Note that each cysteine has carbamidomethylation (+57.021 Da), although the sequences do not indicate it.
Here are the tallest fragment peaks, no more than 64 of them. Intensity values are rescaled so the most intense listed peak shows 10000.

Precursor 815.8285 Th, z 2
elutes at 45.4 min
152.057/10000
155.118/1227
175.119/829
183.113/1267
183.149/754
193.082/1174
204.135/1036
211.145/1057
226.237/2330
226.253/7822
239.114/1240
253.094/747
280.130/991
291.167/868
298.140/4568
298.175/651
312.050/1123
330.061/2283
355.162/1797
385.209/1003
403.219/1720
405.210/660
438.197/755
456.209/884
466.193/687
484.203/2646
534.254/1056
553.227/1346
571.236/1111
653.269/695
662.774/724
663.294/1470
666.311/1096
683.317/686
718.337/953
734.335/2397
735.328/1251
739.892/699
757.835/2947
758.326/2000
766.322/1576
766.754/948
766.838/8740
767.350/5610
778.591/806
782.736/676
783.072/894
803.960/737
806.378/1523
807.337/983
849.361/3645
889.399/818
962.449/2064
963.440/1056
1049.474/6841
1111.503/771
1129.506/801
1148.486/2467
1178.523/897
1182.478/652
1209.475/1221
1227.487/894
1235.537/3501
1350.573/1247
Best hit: S(ph)LDGESLDAEENSGK - very strong, 99%
Precursor error: +1.1 ppm; Share of listed intensity explained: 39%; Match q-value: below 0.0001; Neutral mass: 1629.642 Da; Residues the ladder does not order: S1-L2, G14-K15
Annotation: b_2-H3PO4 at 183.113, y_2 at 204.135, a_2 at 253.094, y_3 at 291.167, b_3-H3PO4 at 298.140, b_4-H3PO4 at 355.162, y_4 at 405.210, b_5-H3PO4 at 484.203, y_5 at 534.254, b_6-H3PO4 at 571.236, y_6 at 663.294, y_7 at 734.335, parent-H3PO4 2+ at 766.838, y_8 at 849.361, y_9 at 962.449, y_10 at 1049.474, y_11 at 1178.523, y_12 at 1235.537, y_13 at 1350.573

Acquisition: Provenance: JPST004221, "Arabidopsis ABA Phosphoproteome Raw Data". Material from Arabidopsis thaliana was analysed. Conditions of this sample: strain: Col-0; genotype: wild type; material: shoot; treatment: abscisic acid (ABA); dose: 50 µM; time: 90 min; extract: phosphopeptide enrichment (HAMMOC). The digesting enzyme was trypsin. MS instrument: Q Exactive | fragmentation: HCD.